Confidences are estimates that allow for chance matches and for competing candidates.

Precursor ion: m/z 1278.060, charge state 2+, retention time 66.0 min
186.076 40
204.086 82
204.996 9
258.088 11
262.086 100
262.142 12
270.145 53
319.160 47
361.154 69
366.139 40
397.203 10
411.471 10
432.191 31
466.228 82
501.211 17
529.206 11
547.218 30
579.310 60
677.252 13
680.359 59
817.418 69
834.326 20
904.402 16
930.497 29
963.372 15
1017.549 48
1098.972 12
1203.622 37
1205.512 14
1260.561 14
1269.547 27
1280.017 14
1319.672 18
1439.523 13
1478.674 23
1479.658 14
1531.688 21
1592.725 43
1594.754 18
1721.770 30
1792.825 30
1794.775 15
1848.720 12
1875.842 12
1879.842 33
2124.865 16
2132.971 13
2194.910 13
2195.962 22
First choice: TC(cam)VADESAENC(cam)DK(cm)SLHTLFGDK, moderate
Measured neutral mass: 2554.105 Da
Ions assigned: y2 (262.142), y3 (319.160), y4 (466.228), y5 (579.310), y6 (680.359), y7 (817.418), y8 (930.497), y9 (1017.549), y10 (1203.622), y12 (1478.674), y13 (1592.725), y14 (1721.770), y15 (1792.825), y16 (1879.842), b2 (262.086), b3 (361.154), b4 (432.191), b5 (547.218), b8 (834.326), b9 (963.372), b5-H2O (529.206), precursor-NH3^2+ (1269.547)

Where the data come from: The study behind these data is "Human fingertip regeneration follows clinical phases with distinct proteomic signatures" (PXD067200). Source species: Homo sapiens. Sample details: material: wound fluid; clinical group: fingertip amputation wound; treatment: silicone finger cap. The digest was prepared with trypsin. Analysis was carried out on Q Exactive HF.